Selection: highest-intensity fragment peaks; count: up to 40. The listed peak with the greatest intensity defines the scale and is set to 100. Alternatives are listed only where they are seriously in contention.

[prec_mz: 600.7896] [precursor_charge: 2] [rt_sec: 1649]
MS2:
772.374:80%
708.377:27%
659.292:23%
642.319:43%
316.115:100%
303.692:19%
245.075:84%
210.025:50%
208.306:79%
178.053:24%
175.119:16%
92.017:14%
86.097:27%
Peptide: DEAIIAEM(ox)HR (near certain, 99%)
Modified residues: oxidation on M8 | Molecular formula: C49H81N15O18S | Share of listed intensity explained: 61% | Backbone bonds with an ion: 5 of 9 | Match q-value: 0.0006 | Taxon: Amycolatopsis mediterranei | Neutral mass: 1199.565 Da
Fragment annotation:
175.12,y1
659.29,y5
772.37,y6
245.08,b2
316.12,b3
708.38,y6-CH4SO
86.10,imm L/I

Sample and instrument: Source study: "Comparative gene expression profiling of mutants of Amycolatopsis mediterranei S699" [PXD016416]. Species sampled: Amycolatopsis mediterranei S699. Experimental condition: material: cells. Proteolysis: trypsin. The data come from Q Exactive.